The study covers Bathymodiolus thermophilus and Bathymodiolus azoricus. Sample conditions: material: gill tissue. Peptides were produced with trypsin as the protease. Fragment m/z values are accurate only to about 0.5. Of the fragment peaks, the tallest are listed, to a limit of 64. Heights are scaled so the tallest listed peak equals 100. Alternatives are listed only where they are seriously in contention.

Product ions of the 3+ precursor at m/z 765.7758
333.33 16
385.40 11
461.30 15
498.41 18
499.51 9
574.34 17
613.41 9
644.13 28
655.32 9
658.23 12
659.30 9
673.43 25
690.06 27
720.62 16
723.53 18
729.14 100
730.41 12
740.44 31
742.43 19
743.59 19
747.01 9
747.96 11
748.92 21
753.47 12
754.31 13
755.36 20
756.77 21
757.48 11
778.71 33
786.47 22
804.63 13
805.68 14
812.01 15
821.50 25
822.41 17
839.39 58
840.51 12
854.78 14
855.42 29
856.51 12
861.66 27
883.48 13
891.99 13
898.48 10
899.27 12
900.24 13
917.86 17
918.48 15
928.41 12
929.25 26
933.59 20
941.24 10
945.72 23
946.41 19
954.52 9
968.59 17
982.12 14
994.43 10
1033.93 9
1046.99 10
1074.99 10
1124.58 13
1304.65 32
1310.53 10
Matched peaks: {"y3": 333.33, "y4": 461.30, "y5": 574.34, "y6": 673.43, "y7": 786.47, "y8": 933.59, "y13²⁺": 729.14, "y14²⁺": 778.71, "y16²⁺": 891.99, "b7": 740.44, "b8": 839.39, "b14²⁺": 755.36, "b15²⁺": 812.01, "b16²⁺": 861.66, "b18²⁺": 982.12, "b8-H2O": 821.50, "b9-H2O or b17²⁺": 918.48, "b8+i": 840.51}
Potential peptides:
1. ATINLNIVPAINQFIVIQGEK	probable
Modifications: none
Precursor mass error: +2.5 ppm
Matched intensity: 41%
Bonds covered: 9 of 20
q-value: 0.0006
Stretches of unproven order: A1-L5, N6-I7, P9-Q13, G19-K21